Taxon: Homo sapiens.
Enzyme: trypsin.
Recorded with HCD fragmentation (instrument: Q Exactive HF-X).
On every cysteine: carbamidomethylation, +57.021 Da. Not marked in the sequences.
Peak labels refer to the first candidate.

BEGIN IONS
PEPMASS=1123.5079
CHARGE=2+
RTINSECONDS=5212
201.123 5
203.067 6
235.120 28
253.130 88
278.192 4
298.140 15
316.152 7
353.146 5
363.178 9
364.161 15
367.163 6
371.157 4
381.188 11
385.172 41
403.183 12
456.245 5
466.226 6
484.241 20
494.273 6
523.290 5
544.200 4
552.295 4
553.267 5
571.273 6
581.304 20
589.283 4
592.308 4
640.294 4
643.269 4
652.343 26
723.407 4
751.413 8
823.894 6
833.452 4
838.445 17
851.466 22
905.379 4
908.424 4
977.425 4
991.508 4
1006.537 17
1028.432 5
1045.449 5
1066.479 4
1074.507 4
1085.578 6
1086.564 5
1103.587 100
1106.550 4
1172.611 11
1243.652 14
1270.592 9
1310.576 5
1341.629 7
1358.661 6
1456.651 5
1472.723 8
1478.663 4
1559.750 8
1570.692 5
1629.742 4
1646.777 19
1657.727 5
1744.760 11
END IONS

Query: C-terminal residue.
H (histidine).

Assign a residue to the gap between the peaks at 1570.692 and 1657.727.
With a residue mass of 87.032, serine (S) matches the gap of 87.035.

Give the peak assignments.
ion	m/z
y2+	253.130
y3+	381.188
y4+	494.273
y5+	581.304
y6+	652.343
y7+	751.413
y8+	838.445
y10+	1006.537
y11+	1103.587
y11++	552.295
y12+	1270.592
y13+	1341.629
y14+	1456.651
y15+	1570.692
y16+	1657.727
y17+	1744.760
b2+	203.067
b3+	316.152
b4+	403.183
b6+	589.283
b9+	905.379
y2-H2O+	235.120
y3-H2O+	363.178
y3-NH3+	364.161
y11-H2O+	1085.578
y11-NH3+	1086.564
y12-H3PO4+	1172.611
y13-H3PO4+	1243.652
y14-H3PO4+	1358.661
y15-H3PO4+	1472.723
y16-H3PO4+	1559.750
y17-H3PO4+	1646.777
y17-H3PO4++	823.894
b3-H2O+	298.140
b4-H2O+	385.172
b5-H2O+	484.241
b6-H2O+	571.273
b11-H3PO4+	1045.449
b14-H3PO4+	1310.576
precursor-H3PO4++	1074.507
int. SL	201.123
int. PPASVA	523.290

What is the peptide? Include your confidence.
DSLSVSSNDAS(ph)PPASVASLQPH (prob. 99%)

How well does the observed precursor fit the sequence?
The mass error is +5.0 ppm, as the calculated m/z is 1123.5023.